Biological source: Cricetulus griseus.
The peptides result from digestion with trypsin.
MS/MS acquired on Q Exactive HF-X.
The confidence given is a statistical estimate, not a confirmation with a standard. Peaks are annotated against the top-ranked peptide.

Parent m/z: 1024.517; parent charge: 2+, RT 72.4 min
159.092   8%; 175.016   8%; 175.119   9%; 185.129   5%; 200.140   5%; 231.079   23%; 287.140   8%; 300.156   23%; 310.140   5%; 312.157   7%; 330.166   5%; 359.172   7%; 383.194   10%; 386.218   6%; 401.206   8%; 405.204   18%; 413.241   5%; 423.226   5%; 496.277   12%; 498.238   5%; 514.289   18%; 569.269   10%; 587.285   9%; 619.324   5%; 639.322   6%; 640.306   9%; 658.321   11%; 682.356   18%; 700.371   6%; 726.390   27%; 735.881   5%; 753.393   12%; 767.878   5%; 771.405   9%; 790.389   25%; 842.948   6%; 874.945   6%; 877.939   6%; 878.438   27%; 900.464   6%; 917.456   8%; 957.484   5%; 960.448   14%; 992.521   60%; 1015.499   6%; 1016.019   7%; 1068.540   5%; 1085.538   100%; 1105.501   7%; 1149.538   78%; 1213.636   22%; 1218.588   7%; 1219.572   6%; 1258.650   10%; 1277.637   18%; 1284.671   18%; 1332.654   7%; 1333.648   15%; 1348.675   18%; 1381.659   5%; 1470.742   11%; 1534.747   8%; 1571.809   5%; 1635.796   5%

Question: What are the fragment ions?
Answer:
imm(W): 159.09
y1: 175.12
b2: 185.13
b3: 300.16
int(N(deam)LT-H2O): 312.16
int(N(deam)LT): 330.17
int(TWA): 359.17
int(WAK): 386.22
b4: 413.24
b5-H2O: 496.28
b5: 514.29
y5: 619.32
y11²⁺: 639.32
b6-H2O: 682.36
b6: 700.37
y7-CH4SO: 726.39
y13-CH4SO²⁺: 735.88
b7-H2O: 753.39
y13²⁺: 767.88
b7: 771.41
y7: 790.39
y15-CH4SO²⁺: 842.95
y15²⁺: 874.95
precursor-CH4SO²⁺: 992.52
y10-CH4SO: 1085.54
y10: 1149.54
y11-CH4SO: 1213.64
b11: 1258.65
y11: 1277.64
y12-CH4SO: 1284.67
y12: 1348.68
y13-CH4SO: 1470.74
y13: 1534.75
y14-CH4SO: 1571.81
y14: 1635.80

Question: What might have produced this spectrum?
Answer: AIN(deam)LTWAKPFDGNSPLM(ox)R (98%)

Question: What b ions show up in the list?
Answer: b2, b3, b4, b5, b6, b7 and b11.

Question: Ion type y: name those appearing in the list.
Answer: y1, y5, y7, y10, y11, y12, y13, y14 and y15.

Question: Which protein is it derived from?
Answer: Sidekick cell adhesion molecule 2 (A0A8C2N4C6), residues 610 to 627; it is shared, with other genes numbering 3.

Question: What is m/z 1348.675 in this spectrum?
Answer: m/z 1348.675 is y12: the last 12 residues (AKPFDGNSPLMR), charge 1+.